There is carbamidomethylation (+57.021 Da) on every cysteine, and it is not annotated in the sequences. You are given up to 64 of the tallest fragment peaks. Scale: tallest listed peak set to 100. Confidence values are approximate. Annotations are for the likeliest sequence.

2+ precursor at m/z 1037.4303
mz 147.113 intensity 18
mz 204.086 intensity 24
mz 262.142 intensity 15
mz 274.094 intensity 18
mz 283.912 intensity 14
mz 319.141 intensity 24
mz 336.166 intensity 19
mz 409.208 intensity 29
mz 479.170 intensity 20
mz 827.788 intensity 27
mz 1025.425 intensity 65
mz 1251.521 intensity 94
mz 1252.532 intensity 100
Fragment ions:
y1: 147.113
y2: 262.142
b3: 319.141
y3: 409.208
b4: 479.170
y8: 1025.425
y10: 1251.521
y10 iso1: 1252.532
Best match: GFNCESKPEPEETCFDK
Certainty: strong
Lower-ranked matches: none
PTMs: only the fixed ones
Calculated monoisotopic mass: 2072.8456 Da
Share of listed intensity explained: 78%
Organism: Mus musculus
Observed mass: 2072.846 Da
Order taken from the database: G1-N3, E5-K7, P8-E9, P10-C14

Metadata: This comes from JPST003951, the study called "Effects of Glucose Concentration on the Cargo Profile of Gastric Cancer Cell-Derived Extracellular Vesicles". The sample derives from Mus musculus. The sample: strain: GAN-KP gastric cancer cells; material: extracellular vesicles from conditioned medium. Digest: trypsin. The instrument in this experiment was Q Exactive.